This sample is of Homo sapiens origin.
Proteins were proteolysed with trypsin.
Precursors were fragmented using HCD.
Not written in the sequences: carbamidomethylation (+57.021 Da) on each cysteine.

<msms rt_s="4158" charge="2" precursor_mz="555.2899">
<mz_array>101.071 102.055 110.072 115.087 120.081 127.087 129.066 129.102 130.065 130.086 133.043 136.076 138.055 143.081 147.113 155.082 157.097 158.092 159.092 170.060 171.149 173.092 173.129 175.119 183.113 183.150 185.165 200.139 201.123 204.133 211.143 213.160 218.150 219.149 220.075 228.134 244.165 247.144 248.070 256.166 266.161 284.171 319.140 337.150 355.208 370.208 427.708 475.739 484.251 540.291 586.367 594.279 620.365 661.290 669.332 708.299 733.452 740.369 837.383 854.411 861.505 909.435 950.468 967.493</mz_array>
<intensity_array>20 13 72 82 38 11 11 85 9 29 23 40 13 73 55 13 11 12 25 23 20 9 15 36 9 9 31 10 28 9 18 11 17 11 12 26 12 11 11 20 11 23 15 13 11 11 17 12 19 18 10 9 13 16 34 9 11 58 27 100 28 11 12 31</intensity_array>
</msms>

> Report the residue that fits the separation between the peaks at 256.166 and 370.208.
The match is asparagine (N): gap 114.042, residue mass 114.043.

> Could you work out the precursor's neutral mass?
The m/z less the proton mass (1.00728), all multiplied by 2, is 1108.565 Da.

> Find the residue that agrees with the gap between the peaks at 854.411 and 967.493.
The distance between the peaks is 113.082, which fits the residue mass of leucine or isoleucine (L/I), 113.084.

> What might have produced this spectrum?
[+43.0058]-VINAENAAHK (confidence 0.99)

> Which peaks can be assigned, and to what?
102.055,E immonium
110.072,H immonium
115.087,a1
129.102,y1-H2O
130.086,y1-NH3
143.081,b1
147.113,y1
200.139,internal IN-CO
228.134,internal IN
256.166,b2
266.161,y2-H2O
284.171,y2
355.208,y3
370.208,b3
427.708,y8 2+
475.739,y9-NH3 2+
484.251,y9 2+
540.291,y5
669.332,y6
740.369,y7
837.383,y8-NH3
854.411,y8
950.468,y9-NH3
967.493,y9

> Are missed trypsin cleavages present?
It has none.

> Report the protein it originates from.
Signal-induced proliferation-associated 1-like protein 1 (SIPA1L1, O43166), residues 788 to 797; it is shared, with other genes numbering 2.